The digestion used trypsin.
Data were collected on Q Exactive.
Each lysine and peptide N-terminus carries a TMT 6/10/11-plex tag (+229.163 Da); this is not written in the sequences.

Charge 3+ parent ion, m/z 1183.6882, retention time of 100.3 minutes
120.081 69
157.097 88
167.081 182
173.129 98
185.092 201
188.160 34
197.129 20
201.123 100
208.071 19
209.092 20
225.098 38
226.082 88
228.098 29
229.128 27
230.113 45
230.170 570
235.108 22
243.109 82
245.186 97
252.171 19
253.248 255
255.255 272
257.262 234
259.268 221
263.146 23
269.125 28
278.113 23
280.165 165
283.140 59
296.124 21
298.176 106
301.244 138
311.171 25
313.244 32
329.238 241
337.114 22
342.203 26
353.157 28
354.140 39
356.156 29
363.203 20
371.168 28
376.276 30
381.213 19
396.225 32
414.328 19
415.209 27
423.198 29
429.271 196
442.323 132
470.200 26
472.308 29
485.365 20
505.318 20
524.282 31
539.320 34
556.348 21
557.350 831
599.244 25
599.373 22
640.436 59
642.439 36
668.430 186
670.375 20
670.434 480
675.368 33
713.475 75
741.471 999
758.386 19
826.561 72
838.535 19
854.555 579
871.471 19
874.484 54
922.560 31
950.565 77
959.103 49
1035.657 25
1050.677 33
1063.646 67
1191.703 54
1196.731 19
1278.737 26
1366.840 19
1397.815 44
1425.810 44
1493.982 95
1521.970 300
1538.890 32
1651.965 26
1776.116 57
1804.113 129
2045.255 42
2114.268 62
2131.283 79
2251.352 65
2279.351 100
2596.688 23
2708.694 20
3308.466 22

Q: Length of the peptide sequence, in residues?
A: 29 residues long.

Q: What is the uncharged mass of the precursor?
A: Computed: 3548.043 Da. Method: (m/z − 1.00728) × 3.

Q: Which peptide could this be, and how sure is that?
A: VLDLAIPVNKPGQLQSFLLSGTQNQPSLL
Reliability: 0.99

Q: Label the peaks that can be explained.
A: {"imm F": 120.081, "int. PS-CO": 157.097, "int. PS-H2O": 167.081, "int. LS-CO": 173.129, "int. PS": 185.092, "int. PV": 197.129, "int. LS": 201.123, "int. TQ": 230.113, "whole tag": 230.170, "int. SF": 235.108, "int. QN": 243.109, "y2": 245.186, "int. PSL-H2O": 280.165, "int. PGQ": 283.140, "int. PSL": 298.176, "a1": 301.244, "int. PVN": 311.171, "b1": 329.238, "int. LDL": 342.203, "int. QNQ": 371.168, "int. PGQL": 396.225, "a2": 414.328, "y4": 429.271, "b2": 442.323, "int. NK": 472.308, "int. PGQLQ": 524.282, "y5-H2O": 539.320, "b3": 557.350, "a4": 642.439, "int. PVNK": 668.430, "b4": 670.434, "a5": 713.475, "b5": 741.471, "a6": 826.561, "b12^2": 838.535, "b6": 854.555, "b14^2": 959.103, "b8": 1050.677, "b18^2": 1196.731, "a10": 1493.982, "b10": 1521.970, "a13": 1776.116, "b13": 1804.113, "b15": 2045.255, "b16-H2O": 2114.268, "a17": 2251.352, "b17": 2279.351}

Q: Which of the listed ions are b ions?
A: b1, b2, b3, b4, b5, b6, b8, b10, b12, b13, b14, b15, b17 and b18.

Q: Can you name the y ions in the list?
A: y2 and y4.